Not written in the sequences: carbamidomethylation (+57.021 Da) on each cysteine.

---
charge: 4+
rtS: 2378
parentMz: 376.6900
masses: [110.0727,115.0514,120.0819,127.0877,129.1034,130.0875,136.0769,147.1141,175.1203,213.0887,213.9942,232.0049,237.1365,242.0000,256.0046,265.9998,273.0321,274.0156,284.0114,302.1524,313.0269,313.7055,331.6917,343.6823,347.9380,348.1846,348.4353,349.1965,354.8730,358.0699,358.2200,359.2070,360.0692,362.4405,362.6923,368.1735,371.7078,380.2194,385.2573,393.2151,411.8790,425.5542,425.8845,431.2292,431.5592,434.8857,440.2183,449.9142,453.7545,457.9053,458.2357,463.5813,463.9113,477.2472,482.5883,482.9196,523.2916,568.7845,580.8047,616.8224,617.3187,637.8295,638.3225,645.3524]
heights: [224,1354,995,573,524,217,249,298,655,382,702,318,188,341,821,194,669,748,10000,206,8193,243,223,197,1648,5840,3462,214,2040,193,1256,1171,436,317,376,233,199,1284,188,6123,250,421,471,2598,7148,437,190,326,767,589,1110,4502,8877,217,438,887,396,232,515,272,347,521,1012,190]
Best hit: GGPN(+0.98)DRFPFRPSR (likely, 70%) / GGPNDRFPFRPSR isolated at M+1 (unlikely, 20%)
Deamidation and a 13C precursor both add about 1 Da.
Species: Homo sapiens
Observed mass: 1502.731 Da
What each peak is (first sequence): 115.0514 is b2, 120.0819 is Imm-F, 175.1203 is y1, 331.6917 is y5^2, 348.1846 is y11^4, 348.4353 is y11^4+i, 354.8730 is y8^3, 359.2070 is y3, 362.4405 is y12^4, 362.6923 is y12^4+i, 371.7078 is y6-NH3^2, 380.2194 is y6^2, 393.2151 is y9^3, 431.5592 is y10^3, 453.7545 is y7^2, 463.9113 is y11^3, 482.9196 is y12^3, 523.2916 is y8-NH3^2, 580.8047 is y9-NH3^2, 637.8295 is y10-H2O^2, 638.3225 is y10-NH3^2, 645.3524 is y5-NH3

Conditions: Organism of origin: Homo sapiens. Proteolysis was carried out with trypsin. Fragmentation technique: HCD.